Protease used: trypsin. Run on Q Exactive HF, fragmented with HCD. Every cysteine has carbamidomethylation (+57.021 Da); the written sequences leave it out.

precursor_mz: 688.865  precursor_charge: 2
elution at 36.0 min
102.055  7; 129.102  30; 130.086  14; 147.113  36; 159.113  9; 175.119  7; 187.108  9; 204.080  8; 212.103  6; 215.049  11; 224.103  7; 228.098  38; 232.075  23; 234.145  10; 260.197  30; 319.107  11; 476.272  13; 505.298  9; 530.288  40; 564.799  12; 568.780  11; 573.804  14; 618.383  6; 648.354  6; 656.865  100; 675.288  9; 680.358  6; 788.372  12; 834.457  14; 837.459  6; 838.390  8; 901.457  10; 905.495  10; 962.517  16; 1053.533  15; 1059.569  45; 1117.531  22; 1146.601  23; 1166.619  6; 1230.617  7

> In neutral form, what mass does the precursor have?
Subtract 1.00728 from the m/z and multiply the result by 2: 1375.715 Da.

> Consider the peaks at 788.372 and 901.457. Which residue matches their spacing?
The match is leucine or isoleucine (L/I): gap 113.085, residue mass 113.084.

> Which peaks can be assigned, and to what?
147.113 -> y(1), 260.197 -> y(2), 476.272 -> y(4), 675.288 -> b(5), 788.372 -> b(6), 901.457 -> b(7), 1117.531 -> b(9), 1230.617 -> b(10), 129.102 -> y(1)-H2O, 130.086 -> y(1)-NH3, 837.459 -> b(7)-CH4SO, 1053.533 -> b(9)-CH4SO, 1166.619 -> b(10)-CH4SO, 656.865 -> p-CH4SO++, 680.358 -> p-NH3++, 102.055 -> imm. E

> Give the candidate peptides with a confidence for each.
RQQM(+15.99)DLISELK
P(correct): 0.99
Likely interfering peptide: ACSPGASEITGLSK [z=2] - 232.075 -> b(2), 234.145 -> y(2), 319.107 -> b(3), 505.298 -> y(5), 618.383 -> y(6), 834.457 -> y(8), 905.495 -> y(9), 962.517 -> y(10), 1059.569 -> y(11), 1146.601 -> y(12)